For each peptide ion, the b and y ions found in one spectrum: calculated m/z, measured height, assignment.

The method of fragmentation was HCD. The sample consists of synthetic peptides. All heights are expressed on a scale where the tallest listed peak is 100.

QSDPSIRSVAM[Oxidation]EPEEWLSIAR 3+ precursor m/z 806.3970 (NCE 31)
175.12	33	y(1)
216.10	16	b(2)
246.16	10	y(2)
331.12	16	b(3)
446.27	35	y(4)
550.79	50	y(9)²⁺
559.36	29	y(5)
745.44	42	y(6)
874.48	36	y(7)
1003.52	26	y(8)
1041.53	10	b(10)
1044.03	67	y(18)²⁺
1100.57	100	y(9)
1101.55	64	y(19)²⁺
1145.06	11	y(20)²⁺
1229.62	20	y(10)
1317.61	11	b(12)

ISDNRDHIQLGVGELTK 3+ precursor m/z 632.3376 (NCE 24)
147.11	31	y(1)
201.12	18	b(2)
248.16	9	y(2)
361.24	6	y(3)
419.69	45	b(7)²⁺
476.24	52	b(8)²⁺
490.29	10	y(4)
529.32	14	y(10)²⁺
540.27	100	b(9)²⁺
547.31	19	y(5)
596.81	63	b(10)²⁺
597.85	7	y(11)²⁺
625.32	23	b(11)²⁺
646.38	7	y(6)
674.85	25	b(12)²⁺
701.32	9	b(6)
703.40	54	y(7)
767.88	32	b(14)²⁺
790.43	13	y(14)²⁺
816.48	46	y(8)
824.43	21	b(15)²⁺
838.38	42	b(7)
847.94	18	y(15)²⁺
874.95	21	b(16)²⁺
891.46	42	y(16)²⁺
944.54	32	y(9)
1057.63	5	y(10)

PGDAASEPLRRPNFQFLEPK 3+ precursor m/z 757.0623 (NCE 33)
147.11	13	y(1)
155.08	4	b(2)
187.11	3	y(3)²⁺
244.17	75	y(2)
270.11	7	b(3)
341.15	4	b(4)
575.80	2	b(11)²⁺
818.91	4	b(15)²⁺
821.46	4	y(13)²⁺
892.45	9	b(16)²⁺
948.99	13	b(17)²⁺
965.02	7	y(16)²⁺
1000.54	12	y(17)²⁺
1013.51	100	b(18)²⁺
1058.05	3	y(18)²⁺
1086.56	8	y(19)²⁺

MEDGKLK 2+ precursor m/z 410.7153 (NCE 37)
147.11	75	y(1)
260.20	100	y(2)
261.09	24	b(2)
388.29	23	y(3)
445.31	93	y(4)
560.34	91	y(5)
689.38	91	y(6)

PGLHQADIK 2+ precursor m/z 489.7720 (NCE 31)
147.11	46	y(1)
155.08	15	b(2)
260.20	92	y(2)
268.17	7	b(3)
356.19	8	y(6)²⁺
360.18	16	b(7)²⁺
405.22	16	b(4)
412.73	4	y(7)²⁺
416.72	1	b(8)²⁺
441.25	11	y(8)²⁺
446.26	5	y(4)
533.28	10	b(5)
574.32	10	y(5)
604.32	8	b(6)
711.38	22	y(6)
719.35	100	b(7)
824.46	7	y(7)
832.43	12	b(8)
881.48	9	y(8)

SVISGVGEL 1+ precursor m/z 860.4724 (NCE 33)
132.10	13	y(1)
187.11	100	b(2)
261.14	10	y(2)
300.19	65	b(3)
318.17	41	y(3)
387.22	21	b(4)
417.23	20	y(4)
444.25	56	b(5)
474.26	14	y(5)
561.29	27	y(6)
600.34	7	b(7)
674.37	7	y(7)
729.38	6	b(8)

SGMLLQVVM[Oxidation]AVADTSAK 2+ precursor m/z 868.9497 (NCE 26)
147.11	3	y(1)
218.15	5	y(2)
276.10	38	b(3)
305.18	11	y(3)
389.19	54	b(4)
406.23	14	y(4)
455.22	1	y(9)²⁺
502.27	49	b(5)
521.26	18	y(5)
592.29	44	y(6)
618.32	9	y(12)²⁺
630.33	29	b(6)
674.86	15	y(13)²⁺
691.36	19	y(7)
729.40	42	b(7)
731.40	9	y(14)²⁺
762.40	29	y(8)
796.92	2	y(15)²⁺
828.46	18	b(8)
909.43	46	y(9)
975.50	8	b(9)
1008.50	100	y(10)
1046.54	13	b(10)
1107.57	68	y(11)
1145.61	13	b(11)
1216.64	4	b(12)
1235.63	73	y(12)
1331.67	5	b(13)
1348.71	29	y(13)
1432.72	2	b(14)
1461.80	3	y(14)

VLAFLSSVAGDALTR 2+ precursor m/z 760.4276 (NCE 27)
175.12	4	y(1)
213.16	33	b(2)
276.17	6	y(2)
284.20	39	b(3)
389.25	4	y(3)
431.27	29	b(4)
460.29	11	y(4)
544.35	15	b(5)
575.31	6	y(5)
618.83	4	y(12)²⁺
631.38	4	b(6)
632.34	50	y(6)
654.35	3	y(13)²⁺
703.37	78	y(7)
710.89	1	y(14)²⁺
718.41	3	b(7)
802.44	27	y(8)
817.48	4	b(8)
888.52	4	b(9)
889.47	42	y(9)
945.54	1	b(10)
976.51	100	y(10)
1089.59	41	y(11)
1131.60	1	b(12)
1236.66	18	y(12)
1307.70	18	y(13)
1420.78	1	y(14)

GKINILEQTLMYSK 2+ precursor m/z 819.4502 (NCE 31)
147.11	21	y(1)
186.12	75	b(2)
234.14	39	y(2)
299.21	37	b(3)
397.21	37	y(3)
413.25	18	b(4)
526.33	40	b(5)
528.25	29	y(4)
639.42	15	b(6)
641.33	16	y(5)
742.38	20	y(6)
768.46	5	b(7)
790.94	5	y(13)²⁺
870.44	22	y(7)
896.52	6	b(8)
999.48	48	y(8)
1110.65	12	b(10)
1112.57	100	y(9)
1225.65	26	y(10)
1241.69	17	b(11)
1339.69	55	y(11)
1404.76	5	b(12)
1452.78	19	y(12)

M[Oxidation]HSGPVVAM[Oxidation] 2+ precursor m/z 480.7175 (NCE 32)
166.05	100	y(1)
237.09	69	y(2)
285.10	21	b(2)
313.14	1	b(6)²⁺
336.16	5	y(3)
362.68	2	b(7)²⁺
372.13	10	b(3)
429.16	9	b(4)
625.28	40	b(6)
724.34	25	b(7)
795.38	11	b(8)

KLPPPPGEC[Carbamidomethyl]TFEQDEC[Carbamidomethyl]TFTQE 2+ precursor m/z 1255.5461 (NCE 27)
242.19	79	b(2)
276.12	66	y(2)
339.24	20	b(3)
377.17	100	y(3)
436.29	14	b(4)
524.24	40	y(4)
533.34	14	b(5)
625.28	20	y(5)
687.42	8	b(7)
785.31	22	y(6)
798.87	10	b(14)²⁺
816.46	16	b(8)
863.39	31	b(15)²⁺
914.36	10	y(7)
943.41	23	b(16)²⁺
993.93	54	b(17)²⁺
1067.47	70	b(18)²⁺
1077.54	15	b(10)
1117.99	52	b(19)²⁺
1182.02	39	b(20)²⁺
1224.61	26	b(11)
1353.65	19	b(12)
1481.71	14	b(13)